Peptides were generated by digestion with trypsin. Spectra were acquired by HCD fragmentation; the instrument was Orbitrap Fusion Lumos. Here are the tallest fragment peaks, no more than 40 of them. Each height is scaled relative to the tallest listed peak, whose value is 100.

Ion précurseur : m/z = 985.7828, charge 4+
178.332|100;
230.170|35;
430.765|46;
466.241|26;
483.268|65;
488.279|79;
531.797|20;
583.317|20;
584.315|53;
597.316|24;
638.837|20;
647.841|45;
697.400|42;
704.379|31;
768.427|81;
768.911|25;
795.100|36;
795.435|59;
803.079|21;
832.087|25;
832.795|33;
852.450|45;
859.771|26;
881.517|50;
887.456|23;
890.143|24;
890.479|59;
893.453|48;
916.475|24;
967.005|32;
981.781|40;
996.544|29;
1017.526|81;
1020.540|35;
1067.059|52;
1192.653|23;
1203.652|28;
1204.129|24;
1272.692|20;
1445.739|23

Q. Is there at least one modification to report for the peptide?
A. Yes, a TMT 6/10/11-plex tag on the N-terminus, a TMT 6/10/11-plex tag on K1 and a TMT 6/10/11-plex tag on K13.

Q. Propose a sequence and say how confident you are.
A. (tmt)-K(tmt)GTDDSMTLQSQK(tmt)FQIGDYLDIAITPPNR (very high)

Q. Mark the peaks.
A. 230.170: whole tag | 430.765: b4²⁺ | 466.241: y4-NH3 | 483.268: y4 | 488.279: b5²⁺ | 531.797: b6²⁺ | 584.315: y5 | 597.316: b7²⁺ | 638.837: b8-H2O²⁺ | 647.841: b8²⁺ | 697.400: y6 | 704.379: b9²⁺ | 768.427: y7 | 795.100: b15³⁺ | 795.435: b15³⁺ isotope | 832.795: b16³⁺ | 881.517: y8 | 890.143: b18³⁺ | 890.479: b18³⁺ isotope | 996.544: y9 | 1020.540: b21³⁺ | 1272.692: y11

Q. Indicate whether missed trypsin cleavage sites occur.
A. No cut occurred after K1 and K13, so the count is 2.

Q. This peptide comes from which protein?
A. Histone deacetylase complex subunit SAP18 (SAP18, O00422), residues 114 to 142.

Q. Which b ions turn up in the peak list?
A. b4, b5, b6, b7, b8, b9, b15, b16, b18 and b21.

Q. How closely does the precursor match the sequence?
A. Using the theoretical m/z of 985.7828, one obtains an error of 0.0 ppm.